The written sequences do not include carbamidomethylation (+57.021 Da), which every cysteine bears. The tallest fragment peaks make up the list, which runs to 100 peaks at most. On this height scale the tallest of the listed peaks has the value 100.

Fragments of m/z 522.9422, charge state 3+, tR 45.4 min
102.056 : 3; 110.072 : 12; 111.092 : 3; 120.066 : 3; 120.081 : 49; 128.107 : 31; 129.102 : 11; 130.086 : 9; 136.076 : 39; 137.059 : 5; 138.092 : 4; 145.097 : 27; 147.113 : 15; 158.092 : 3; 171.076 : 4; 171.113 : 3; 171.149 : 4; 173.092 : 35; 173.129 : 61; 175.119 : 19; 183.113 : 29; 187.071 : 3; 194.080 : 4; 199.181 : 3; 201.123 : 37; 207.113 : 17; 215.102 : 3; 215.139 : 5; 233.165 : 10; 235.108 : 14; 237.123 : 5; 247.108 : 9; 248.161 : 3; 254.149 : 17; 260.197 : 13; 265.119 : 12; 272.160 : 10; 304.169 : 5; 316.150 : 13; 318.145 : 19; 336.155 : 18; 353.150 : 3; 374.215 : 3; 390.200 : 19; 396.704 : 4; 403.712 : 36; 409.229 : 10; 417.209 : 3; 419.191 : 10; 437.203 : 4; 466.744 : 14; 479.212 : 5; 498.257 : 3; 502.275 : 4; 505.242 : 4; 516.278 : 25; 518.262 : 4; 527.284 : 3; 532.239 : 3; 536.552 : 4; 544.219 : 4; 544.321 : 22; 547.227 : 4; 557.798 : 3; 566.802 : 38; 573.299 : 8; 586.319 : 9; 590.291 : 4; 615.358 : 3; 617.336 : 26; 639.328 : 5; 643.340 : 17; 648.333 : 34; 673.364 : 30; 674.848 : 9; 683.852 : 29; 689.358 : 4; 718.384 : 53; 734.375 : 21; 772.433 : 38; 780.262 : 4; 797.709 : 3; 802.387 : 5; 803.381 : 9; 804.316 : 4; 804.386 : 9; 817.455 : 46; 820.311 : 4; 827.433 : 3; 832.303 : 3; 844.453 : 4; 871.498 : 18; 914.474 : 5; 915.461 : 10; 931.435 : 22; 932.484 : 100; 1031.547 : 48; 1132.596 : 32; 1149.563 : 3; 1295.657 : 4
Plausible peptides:
1. VTAYTVDVTGREGAK (99%)
Mods: none
Elemental formula: C67H111N19O24
Monoisotopic mass: 1565.8049 Da
Share of listed intensity explained: 65%
Bond coverage: 11 of 14
From protein: Neuroblast differentiation-associated protein AHNAK (AHNAK, Q09666)
Residues: 157-171
Observed mass: 1565.805 Da
Peak annotations: Imm-E at 102.056; y1-H2O at 129.102; y1-NH3 at 130.086; Imm-Y at 136.076; y3++ at 138.092; int TA-CO at 145.097; y1 at 147.113; int TA at 173.092; a2 at 173.129; b2-H2O at 183.113; int EG at 187.071; b2 at 201.123; int AY-CO at 207.113; int VD at 215.102; int AY at 235.108; int YT-CO at 237.123; int YT-H2O at 247.108; b3-H2O at 254.149; int YT at 265.119; b3 at 272.160; int TVD at 316.150; int TAY-H2O at 318.145; int TAY at 336.155; y8++ at 409.229; b4-H2O at 417.209; int TAYT at 437.203; y9++ at 466.744; int YTVD at 479.212; y10++ at 516.278; b5-H2O at 518.262; y11-H2O++ at 557.798; y11++ at 566.802; b11-H2O++ at 573.299; y6 at 617.336; y12-H2O++ at 639.328; y12++ at 648.333; y13-H2O++ at 674.848; y13++ at 683.852; y7 at 718.384; y14++ at 734.375; y8 at 817.455; y9-H2O at 914.474; y9-NH3 at 915.461; y9 at 932.484; y10 at 1031.547; y11 at 1132.596; y12 at 1295.657

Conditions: Sample species: Homo sapiens. Conditions of this sample: material: saliva; clinical group: healthy. Proteins were digested with trypsin. Fragmentation used: HCD.